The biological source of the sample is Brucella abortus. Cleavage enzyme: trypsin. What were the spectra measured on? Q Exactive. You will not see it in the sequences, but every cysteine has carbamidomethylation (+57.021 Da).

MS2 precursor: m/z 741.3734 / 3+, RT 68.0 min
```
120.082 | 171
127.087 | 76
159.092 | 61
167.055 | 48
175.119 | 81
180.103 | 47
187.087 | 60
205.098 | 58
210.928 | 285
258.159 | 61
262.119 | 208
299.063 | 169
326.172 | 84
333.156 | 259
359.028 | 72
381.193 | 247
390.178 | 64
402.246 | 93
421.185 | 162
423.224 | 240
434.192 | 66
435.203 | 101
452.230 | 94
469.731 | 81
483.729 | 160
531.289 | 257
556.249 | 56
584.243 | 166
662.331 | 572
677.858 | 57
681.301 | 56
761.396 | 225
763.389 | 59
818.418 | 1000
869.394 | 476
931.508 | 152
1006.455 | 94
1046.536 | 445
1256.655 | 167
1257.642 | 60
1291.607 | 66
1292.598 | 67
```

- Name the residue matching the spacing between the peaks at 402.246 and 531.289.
  Observed difference: 129.043. Matching residue: glutamate (E). Residue mass: 129.043.

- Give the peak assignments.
  y1 +R = 175.12; y3 +LN = 402.25; y4 +E = 531.29; y5 +M = 662.33; y6 +V = 761.40; y7 +G = 818.42; y8 +I = 931.51; y9 +D = 1046.54; y11 +PI = 1256.66; b7 = 869.39; b7^2 = 435.20; b8^2 +P = 483.73; b11 +PID = 1291.61; a2 = 258.16; internal PID = 326.17; internal PHAD = 421.19; internal PPID = 423.22; internal PHADY = 584.24; internal PHADYP = 681.30; imm(W) = 159.09

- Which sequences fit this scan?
  VWPHADYPPIDIGVMELNR (0.99)

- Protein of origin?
  Catalase (katA, P0A327), residues 281 to 299.

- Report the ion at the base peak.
  It is y7 at m/z 818.418: the last 7 residues (GVMELNR), charge 1+.

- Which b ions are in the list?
  b7, b8 and b11.

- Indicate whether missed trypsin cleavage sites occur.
  No missed sites.